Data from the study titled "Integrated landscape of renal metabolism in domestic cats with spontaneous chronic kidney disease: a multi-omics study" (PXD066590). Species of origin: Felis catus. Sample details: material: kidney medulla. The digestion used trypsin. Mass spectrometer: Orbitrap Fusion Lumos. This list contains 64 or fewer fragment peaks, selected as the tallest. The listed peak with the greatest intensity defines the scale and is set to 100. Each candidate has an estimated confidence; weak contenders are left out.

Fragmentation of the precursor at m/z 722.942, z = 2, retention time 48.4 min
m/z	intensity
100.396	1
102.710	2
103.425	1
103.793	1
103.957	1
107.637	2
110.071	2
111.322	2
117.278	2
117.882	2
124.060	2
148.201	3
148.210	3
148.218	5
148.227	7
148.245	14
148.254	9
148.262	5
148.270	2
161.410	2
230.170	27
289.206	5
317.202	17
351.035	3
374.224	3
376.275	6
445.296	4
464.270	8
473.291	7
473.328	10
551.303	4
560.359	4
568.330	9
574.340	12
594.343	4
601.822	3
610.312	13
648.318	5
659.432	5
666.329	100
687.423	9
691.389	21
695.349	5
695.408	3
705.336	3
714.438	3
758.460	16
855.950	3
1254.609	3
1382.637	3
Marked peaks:
230.17: cleaved tag
317.20: b1
758.46: y5
574.34: b4
473.33: y2
687.42: b5
473.29: b3
376.28: y1
659.43: a5
289.21: a1
560.36: y3
445.30: a3
374.22: b2
Call: (tmt)-SGVTIPTSPK(tmt)
Confidence: 0.99
Runners-up: none found
PTMs: a TMT 6/10/11-plex tag on the N-terminus and a TMT 6/10/11-plex tag on K10 | Chemical formula: C59[13C]8H115N13[15N]2O19 | Backbone bonds with an ion: 8 of 9 | Protein: Programmed cell death protein 4 (PDCD4, A0ABI7W1L7) | Precursor neutral mass: 1443.869 Da